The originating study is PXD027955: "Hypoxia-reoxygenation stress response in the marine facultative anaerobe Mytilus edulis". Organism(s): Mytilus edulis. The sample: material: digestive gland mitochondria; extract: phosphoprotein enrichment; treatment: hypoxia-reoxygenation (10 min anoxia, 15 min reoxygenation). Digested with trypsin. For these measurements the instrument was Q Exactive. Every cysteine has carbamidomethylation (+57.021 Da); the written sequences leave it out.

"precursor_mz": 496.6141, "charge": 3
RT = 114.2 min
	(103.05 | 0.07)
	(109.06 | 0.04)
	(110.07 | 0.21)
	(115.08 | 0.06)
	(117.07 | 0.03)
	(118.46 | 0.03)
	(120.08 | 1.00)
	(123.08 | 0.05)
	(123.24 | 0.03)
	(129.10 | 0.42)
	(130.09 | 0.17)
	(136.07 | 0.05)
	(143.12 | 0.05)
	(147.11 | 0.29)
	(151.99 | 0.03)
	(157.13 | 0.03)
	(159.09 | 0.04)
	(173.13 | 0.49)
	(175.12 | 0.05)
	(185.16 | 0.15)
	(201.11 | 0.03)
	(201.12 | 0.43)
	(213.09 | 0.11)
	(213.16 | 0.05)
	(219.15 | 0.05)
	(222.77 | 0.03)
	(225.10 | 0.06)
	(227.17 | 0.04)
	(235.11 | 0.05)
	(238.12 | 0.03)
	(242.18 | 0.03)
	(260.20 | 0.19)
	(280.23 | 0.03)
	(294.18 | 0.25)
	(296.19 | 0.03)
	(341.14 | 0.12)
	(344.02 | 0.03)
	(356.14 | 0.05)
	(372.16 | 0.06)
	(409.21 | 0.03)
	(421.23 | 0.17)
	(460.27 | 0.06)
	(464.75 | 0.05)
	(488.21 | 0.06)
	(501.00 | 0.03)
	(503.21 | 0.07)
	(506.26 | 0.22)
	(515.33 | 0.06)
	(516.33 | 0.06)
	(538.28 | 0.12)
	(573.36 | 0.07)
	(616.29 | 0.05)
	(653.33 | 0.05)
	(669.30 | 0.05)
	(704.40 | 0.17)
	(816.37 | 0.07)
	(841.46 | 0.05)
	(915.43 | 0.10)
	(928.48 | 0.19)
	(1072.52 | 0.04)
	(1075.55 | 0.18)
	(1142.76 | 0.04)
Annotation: Imm-H (110.07), Imm-F (120.08), y1-H2O (129.10), y1-NH3 (130.09), y1 (147.11), a2 (173.13), internal LV-CO (185.16), b2 (201.12), internal LV (213.16), internal SH (225.10), internal FS (235.11), y2-H2O (242.18), y2 (260.20), b3-H2O (296.19), internal SHM (356.14), internal FSH (372.16), y7 2+ (421.23), y4 (460.27), y8 2+ (464.75), internal FSHM (503.21), y9 2+ (538.28), y5 (573.36), y6 (704.40), y7 (841.46), y8 (928.48), y9 (1075.55)
Possible peptides:
1. LSLVFSHMLAELK: 99%
Modified residues: none; Calculated monoisotopic mass: 1486.8218 Da; Intensity explained: 69%; Protein: E3 ubiquitin-protein ligase CBL (MEDL_9539, A0A8S3QIL2); Organism: Mytilus edulis; Residues whose order the peaks leave open: L1-S2, L3-V4, A10-E11